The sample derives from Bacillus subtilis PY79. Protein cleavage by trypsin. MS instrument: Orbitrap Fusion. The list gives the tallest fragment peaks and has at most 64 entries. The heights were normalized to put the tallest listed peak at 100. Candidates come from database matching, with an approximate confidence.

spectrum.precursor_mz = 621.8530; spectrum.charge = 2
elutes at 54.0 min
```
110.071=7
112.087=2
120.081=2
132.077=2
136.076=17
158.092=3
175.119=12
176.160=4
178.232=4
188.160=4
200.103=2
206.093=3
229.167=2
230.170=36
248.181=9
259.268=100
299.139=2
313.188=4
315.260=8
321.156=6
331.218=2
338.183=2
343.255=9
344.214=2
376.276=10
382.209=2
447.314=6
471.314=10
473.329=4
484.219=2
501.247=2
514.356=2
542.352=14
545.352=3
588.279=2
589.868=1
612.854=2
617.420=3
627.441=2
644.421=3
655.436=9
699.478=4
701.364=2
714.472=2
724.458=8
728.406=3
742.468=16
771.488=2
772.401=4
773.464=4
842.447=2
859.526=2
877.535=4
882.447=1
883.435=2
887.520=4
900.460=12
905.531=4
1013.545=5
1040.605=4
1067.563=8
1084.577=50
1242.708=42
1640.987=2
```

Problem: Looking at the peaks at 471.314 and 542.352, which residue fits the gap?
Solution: For a gap of 71.038, the match is alanine (A), with residue mass 71.037.

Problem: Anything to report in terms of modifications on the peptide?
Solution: Yes, specifically a TMT 6/10/11-plex tag on the N-terminus.

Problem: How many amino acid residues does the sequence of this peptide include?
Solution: 8 residues in total.

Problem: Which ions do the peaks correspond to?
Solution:
mz,ion
175.119,y1 +R
338.183,y2 +Y
501.247,y3 +Y
588.279,y4 +S
701.364,y5 +L
772.401,y6 +A
900.460,y7 +Q
343.255,b1 +(tmt)-I
471.314,b2 +Q
542.352,b3 +A
655.436,b4 +L
742.468,b5 +S
905.531,b6 +Y
158.092,y1-17
321.156,y2-17
484.219,y3-17
882.447,y7-18
883.435,y7-17
724.458,b5-18
887.520,b6-18
315.260,a1
514.356,a3
627.441,a4
714.472,a5
877.535,a6
612.854,prec-18^2
1242.708,prec
313.188,int(QAL)
112.087,immonium R-17
136.076,immonium Y
230.170,intact tag

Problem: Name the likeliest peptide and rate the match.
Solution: (tmt)-IQALSYYR, firm, 99%